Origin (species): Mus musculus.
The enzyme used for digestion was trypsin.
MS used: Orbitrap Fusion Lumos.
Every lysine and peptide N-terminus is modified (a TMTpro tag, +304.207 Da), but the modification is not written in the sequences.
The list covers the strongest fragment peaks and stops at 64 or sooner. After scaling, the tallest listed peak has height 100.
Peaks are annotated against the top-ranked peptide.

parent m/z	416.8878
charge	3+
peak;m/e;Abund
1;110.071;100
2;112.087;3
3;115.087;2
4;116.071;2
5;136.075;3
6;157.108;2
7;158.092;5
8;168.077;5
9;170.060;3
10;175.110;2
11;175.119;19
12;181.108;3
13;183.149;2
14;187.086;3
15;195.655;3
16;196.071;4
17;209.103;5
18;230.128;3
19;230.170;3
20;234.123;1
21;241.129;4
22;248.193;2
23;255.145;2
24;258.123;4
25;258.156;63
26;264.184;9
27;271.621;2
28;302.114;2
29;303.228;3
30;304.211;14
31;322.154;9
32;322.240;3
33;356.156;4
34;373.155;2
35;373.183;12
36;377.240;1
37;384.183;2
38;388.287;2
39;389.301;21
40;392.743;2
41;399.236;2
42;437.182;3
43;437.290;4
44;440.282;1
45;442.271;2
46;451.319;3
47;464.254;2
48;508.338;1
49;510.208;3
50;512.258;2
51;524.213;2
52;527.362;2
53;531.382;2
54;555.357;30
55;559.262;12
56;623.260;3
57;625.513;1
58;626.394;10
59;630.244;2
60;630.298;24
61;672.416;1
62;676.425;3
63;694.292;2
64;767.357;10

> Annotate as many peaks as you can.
{"175.119": "y1", "322.154": "y2", "437.182": "y3", "623.260": "y4", "694.292": "y5", "555.357": "b2", "626.394": "b3", "464.254": "b5++", "157.108": "y1-H2O", "158.092": "y1-NH3", "258.156": "y2-CH4SO", "373.183": "y3-CH4SO", "559.262": "y4-CH4SO", "630.298": "y5-CH4SO", "767.357": "y6-CH4SO", "527.362": "a2", "181.108": "internal HA-CO", "209.103": "internal HA", "230.128": "internal AW-CO", "258.123": "internal AW", "302.114": "internal WD", "510.208": "internal HAWD", "110.071": "immonium H", "112.087": "immonium R-NH3"}

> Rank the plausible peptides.
IHAWDM(ox)R
Estimated confidence: 0.99

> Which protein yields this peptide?
Thimet oligopeptidase (Thop1, Q8C1A5), residues 332 to 338.

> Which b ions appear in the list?
b2, b3 and b5.

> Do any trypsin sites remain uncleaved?
None were missed.